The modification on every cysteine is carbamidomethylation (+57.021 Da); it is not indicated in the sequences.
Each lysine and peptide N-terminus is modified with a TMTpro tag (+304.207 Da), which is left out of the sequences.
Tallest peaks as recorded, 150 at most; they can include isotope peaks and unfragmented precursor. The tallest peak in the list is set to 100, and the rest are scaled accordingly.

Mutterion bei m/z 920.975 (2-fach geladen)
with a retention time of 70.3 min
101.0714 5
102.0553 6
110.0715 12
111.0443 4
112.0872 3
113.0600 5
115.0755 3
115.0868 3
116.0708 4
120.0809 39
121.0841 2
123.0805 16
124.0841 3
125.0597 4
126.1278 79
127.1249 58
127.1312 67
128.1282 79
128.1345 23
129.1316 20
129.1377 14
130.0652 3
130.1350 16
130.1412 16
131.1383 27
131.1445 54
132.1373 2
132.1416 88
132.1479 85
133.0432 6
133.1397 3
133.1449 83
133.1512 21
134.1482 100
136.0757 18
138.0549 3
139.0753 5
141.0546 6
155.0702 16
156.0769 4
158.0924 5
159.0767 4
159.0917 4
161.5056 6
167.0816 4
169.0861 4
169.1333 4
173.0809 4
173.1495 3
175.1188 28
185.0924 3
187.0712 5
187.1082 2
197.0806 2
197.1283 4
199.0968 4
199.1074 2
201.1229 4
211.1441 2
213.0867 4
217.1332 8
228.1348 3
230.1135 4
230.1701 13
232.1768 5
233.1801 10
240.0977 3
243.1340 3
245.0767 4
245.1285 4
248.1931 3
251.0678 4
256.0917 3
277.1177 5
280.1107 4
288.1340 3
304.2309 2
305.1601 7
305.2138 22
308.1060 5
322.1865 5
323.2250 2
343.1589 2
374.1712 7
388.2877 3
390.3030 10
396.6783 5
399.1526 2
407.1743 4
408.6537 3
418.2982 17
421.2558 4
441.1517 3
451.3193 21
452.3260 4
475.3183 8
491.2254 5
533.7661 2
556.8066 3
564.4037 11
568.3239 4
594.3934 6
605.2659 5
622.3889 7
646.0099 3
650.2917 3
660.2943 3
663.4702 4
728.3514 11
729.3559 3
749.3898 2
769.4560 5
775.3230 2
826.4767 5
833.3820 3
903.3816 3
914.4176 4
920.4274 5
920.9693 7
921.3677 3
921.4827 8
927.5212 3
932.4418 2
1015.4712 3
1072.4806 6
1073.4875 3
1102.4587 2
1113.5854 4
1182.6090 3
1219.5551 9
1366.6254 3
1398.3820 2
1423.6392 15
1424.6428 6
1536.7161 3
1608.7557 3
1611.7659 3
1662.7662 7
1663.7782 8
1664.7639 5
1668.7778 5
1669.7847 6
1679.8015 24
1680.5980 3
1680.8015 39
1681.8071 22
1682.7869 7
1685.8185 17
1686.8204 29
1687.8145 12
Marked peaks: y1 at 175.12; y2 at 322.19; y3 at 421.26; y4 at 568.32; y5 at 728.35; y7 at 914.42; y8 at 1015.47; y9 at 1072.48; y10 at 1219.56; y11 at 1366.63; y12 at 1423.64; b1 at 418.30; b2 at 475.32; b3 at 622.39; b4 at 769.46; b5 at 826.48; b6 at 927.52; b8 at 1113.59; y1-NH3 at 158.09; y2-NH3 at 305.16; a1 at 390.30; a3 at 594.39; precursor²⁺ at 920.97; internal-CFV at 407.17; Imm-E at 102.06; Imm-R-NH3 at 112.09; Imm-F at 120.08; Imm-C(cam) at 133.04; tag ion at 305.21; tag reporter at 126.13; tag reporter at 127.12; tag reporter at 127.13; tag reporter at 128.13; tag reporter at 128.13; tag reporter at 129.13; tag reporter at 129.14; tag reporter at 130.14; tag reporter at 130.14; tag reporter at 131.14; tag reporter at 131.14; tag reporter at 132.14; tag reporter at 132.14; tag reporter at 132.15; tag reporter at 133.14; tag reporter at 133.14; tag reporter at 133.15; tag reporter at 134.15; Imm-F 13C at 121.08; y5 13C at 729.36; y9 13C at 1073.49; y12 13C at 1424.64
Call: LGFFGTGECFVFR (confident, 99%)
PTMs: only the fixed ones
Chemical formula: C81[13C]7H126N18[15N]2O21S
Monoisotopic mass: 1839.9303 Da
Intensity explained: 65%
Observed mass: 1839.935 Da

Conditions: The biological source of the sample is Homo sapiens. Sample conditions: strain: HEK293; material: cells; fraction: 2. Enzymatic digestion was performed using trypsin. Peptides were fragmented with HCD and the spectra were recorded on Q Exactive.